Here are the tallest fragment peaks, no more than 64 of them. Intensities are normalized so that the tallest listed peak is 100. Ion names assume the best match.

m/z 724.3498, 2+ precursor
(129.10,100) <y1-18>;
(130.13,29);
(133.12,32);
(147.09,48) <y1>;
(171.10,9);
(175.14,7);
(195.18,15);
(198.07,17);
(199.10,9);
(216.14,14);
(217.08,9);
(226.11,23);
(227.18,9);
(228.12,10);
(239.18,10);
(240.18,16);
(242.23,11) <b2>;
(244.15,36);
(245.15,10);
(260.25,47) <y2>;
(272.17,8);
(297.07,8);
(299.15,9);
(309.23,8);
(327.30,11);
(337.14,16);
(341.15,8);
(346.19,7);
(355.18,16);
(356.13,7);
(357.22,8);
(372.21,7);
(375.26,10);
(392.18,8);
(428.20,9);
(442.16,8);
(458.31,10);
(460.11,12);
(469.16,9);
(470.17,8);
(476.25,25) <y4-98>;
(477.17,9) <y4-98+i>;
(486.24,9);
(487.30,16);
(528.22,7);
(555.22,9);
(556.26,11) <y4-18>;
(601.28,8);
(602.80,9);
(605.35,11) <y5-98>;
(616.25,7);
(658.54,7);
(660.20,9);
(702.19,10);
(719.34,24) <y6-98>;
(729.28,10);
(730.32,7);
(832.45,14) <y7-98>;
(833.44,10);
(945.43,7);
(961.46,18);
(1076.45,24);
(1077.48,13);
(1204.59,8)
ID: LKEM(ox)INEFS(ph)LK (confidence 99%)
Molecular formula: C61H103N14O22PS
Precursor mass error: +1.4 ppm
Backbone bonds with an ion: 3 of 10
Stretches of unproven order: L1-K2, E3-S9

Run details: Taxon: Mus musculus. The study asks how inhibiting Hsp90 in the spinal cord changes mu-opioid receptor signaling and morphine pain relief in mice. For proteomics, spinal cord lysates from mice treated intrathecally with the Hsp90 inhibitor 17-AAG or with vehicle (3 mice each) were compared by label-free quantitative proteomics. Measured on Orbitrap Fusion Lumos. Fragment m/z values are accurate only to about 0.5.